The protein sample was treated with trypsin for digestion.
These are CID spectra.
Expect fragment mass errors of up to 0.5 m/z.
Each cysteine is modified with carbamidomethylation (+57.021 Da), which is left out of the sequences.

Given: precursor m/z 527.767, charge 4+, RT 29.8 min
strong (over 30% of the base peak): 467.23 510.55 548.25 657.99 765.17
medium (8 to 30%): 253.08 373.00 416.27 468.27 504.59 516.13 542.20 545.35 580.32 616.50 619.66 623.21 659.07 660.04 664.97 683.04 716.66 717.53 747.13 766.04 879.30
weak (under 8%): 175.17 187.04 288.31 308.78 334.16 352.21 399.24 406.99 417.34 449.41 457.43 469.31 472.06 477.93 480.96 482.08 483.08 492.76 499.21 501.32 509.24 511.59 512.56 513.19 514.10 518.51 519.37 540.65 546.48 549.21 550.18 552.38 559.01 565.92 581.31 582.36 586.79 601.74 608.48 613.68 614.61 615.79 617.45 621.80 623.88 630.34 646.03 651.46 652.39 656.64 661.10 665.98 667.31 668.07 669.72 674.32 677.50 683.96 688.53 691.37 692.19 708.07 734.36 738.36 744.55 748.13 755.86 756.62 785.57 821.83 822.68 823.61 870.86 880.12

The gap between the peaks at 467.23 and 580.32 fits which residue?
Delta = 113.09; match: leucine or isoleucine (L/I) (residue mass 113.08).

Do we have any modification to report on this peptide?
No reportable modification.

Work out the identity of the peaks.
b2 at 253.08, b3-H2O at 334.16, y6^2 or y9^3 at 373.00, y3 at 416.27, y3+i at 417.34, b4 at 467.23, b4+i at 468.27, y8^2 at 480.96, y12^3 at 510.55, y4 at 545.35, y4+i at 546.48, y13^3 at 548.25, b5 at 580.32, b5+i at 581.31, y5 or b10-H2O^2 at 616.50, y15^3 at 619.66, y10^2 at 623.21, y16^3 at 657.99, b11^2 at 683.04, y11^2 at 716.66, y6 at 744.55, b12^2 at 747.13, y12^2 at 765.17, y14^2 at 879.30

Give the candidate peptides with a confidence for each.
  HDVDLPWERTDKAEQLR	99%

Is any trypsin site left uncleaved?
n = 2; after R9 and K12.

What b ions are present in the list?
b2, b4, b5, b11 and b12.